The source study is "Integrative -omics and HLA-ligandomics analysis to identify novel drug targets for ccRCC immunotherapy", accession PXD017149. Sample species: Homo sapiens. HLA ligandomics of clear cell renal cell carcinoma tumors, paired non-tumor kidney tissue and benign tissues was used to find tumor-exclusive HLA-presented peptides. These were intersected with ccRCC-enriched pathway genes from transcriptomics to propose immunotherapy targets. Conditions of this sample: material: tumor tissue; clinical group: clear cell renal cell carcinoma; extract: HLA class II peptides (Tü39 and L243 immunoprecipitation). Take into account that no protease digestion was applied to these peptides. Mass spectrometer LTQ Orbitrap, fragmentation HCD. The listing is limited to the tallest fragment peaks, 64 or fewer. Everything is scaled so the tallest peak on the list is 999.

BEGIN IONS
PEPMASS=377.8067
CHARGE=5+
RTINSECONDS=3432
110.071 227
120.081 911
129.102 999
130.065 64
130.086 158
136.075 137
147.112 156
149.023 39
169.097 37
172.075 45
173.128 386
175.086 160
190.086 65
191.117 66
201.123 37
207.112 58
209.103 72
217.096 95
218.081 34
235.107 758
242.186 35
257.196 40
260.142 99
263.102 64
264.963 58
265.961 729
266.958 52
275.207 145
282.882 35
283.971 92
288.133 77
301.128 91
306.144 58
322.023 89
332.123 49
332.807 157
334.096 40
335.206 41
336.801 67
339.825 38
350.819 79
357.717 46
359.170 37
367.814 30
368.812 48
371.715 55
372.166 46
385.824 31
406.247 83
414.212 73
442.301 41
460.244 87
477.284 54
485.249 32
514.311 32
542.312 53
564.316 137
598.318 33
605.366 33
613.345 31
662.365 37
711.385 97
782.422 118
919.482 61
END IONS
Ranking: {"VDFSLKLYHAFSAMKK": 0.99}
Mods: none
Calculated mass: 1883.9968 Da
Precursor mass error: +0.2 ppm
Share of listed intensity explained: 48%
Bond coverage: 10 of 15
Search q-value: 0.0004
Protein match: Plasma protease C1 inhibitor (SERPING1, P05155)
Location: 147-162
Taxon: Homo sapiens
Precursor neutral mass: 1883.997 Da
Peak labels: 110.071 imm(H), 120.081 imm(F), 129.102 y1-H2O, 130.086 y1-NH3, 136.075 imm(Y), 147.112 y1, 257.196 y2-H2O, 275.207 y2, 288.133 internal-AFS-H2O, 306.144 internal-AFS, 372.166 internal-YHA, 406.247 y3, 414.212 internal-LYH, 442.301 internal-SLKL, 460.244 y8 2+, 477.284 y4, 485.249 internal-LYHA, 564.316 y5, 598.318 y10 2+, 662.365 y11 2+, 711.385 y6, 782.422 y7, 919.482 y8